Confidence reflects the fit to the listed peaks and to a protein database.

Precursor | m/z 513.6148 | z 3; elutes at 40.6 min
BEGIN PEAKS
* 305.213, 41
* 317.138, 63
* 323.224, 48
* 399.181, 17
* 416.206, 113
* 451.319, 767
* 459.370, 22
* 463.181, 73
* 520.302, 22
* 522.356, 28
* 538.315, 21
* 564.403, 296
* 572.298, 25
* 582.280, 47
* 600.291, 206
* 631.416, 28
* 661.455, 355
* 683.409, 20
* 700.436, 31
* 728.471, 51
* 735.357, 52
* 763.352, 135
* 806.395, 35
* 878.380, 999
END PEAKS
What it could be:
- C[Carbamidomethyl]RVPSYDPLK[TMTpro]: 99%
Elemental formula: C62[13C]7H112N16[15N]2O19S
Calculated mass: 1537.8247 Da
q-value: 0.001
From protein: 5'-nucleotidase (NT5E, P21589)
Residues whose order the peaks leave open: C1-R2, P4-S5
Fragment assignments:
b7 878.380
y1 451.319
y3 661.455
y2 564.403
b5 600.291
b6 763.352
b3 416.206
int. PSYD 463.181
b2 317.138
a6 735.357
b5-H2O 582.280
whole tag 305.213
a5 572.298
b3-NH3 399.181

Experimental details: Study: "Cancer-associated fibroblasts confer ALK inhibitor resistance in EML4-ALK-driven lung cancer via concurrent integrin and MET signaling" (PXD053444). The sample material stems from Homo sapiens. Enzyme: trypsin. Measured on Q Exactive.